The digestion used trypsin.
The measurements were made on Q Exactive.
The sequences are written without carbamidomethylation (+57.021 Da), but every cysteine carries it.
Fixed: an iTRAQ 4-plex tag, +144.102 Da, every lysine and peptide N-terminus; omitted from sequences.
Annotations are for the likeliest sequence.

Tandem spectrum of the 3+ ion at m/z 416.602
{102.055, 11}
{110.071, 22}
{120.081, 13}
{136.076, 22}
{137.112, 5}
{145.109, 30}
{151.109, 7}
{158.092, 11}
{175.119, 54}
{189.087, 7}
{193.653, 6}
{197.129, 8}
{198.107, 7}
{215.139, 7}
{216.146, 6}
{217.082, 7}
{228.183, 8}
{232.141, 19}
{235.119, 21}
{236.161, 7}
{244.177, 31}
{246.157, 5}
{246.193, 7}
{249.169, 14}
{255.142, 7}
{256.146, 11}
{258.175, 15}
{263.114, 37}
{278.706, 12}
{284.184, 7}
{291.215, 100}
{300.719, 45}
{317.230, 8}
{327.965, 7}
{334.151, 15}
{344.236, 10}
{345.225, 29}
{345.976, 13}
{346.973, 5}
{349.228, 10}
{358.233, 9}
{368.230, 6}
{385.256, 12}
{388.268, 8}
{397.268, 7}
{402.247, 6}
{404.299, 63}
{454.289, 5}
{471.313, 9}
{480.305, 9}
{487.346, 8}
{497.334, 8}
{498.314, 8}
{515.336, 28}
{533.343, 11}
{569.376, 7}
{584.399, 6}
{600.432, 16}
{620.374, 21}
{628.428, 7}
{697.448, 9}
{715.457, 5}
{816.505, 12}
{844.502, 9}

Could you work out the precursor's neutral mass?
With 1.00728 as the proton mass, (m/z − 1.00728) × 3 = 1246.784 Da.

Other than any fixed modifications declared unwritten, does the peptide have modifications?
No.

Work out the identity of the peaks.
291.215 (y1), 404.299 (y2), 533.343 (y3), 620.374 (y4), 151.109 (b1^2), 258.175 (b3^2), 628.428 (b4), 715.457 (b5), 358.233 (b5^2), 844.502 (b6), 397.268 (b2-NH3), 497.334 (b3-H2O), 498.314 (b3-NH3), 249.169 (b3-H2O^2), 697.448 (b5-H2O), 349.228 (b5-H2O^2), 487.346 (a3), 600.432 (a4), 816.505 (a6), 102.055 (imm. E), 145.109 (tag ion)

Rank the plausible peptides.
RLTLSELK
Match probability: 99%

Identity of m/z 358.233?
m/z: 358.233 | Ion: b5^2 | Description: the first 5 residues (RLTLS), charge 2+

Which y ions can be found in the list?
y1, y2, y3 and y4.

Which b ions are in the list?
b1, b3, b4, b5 and b6.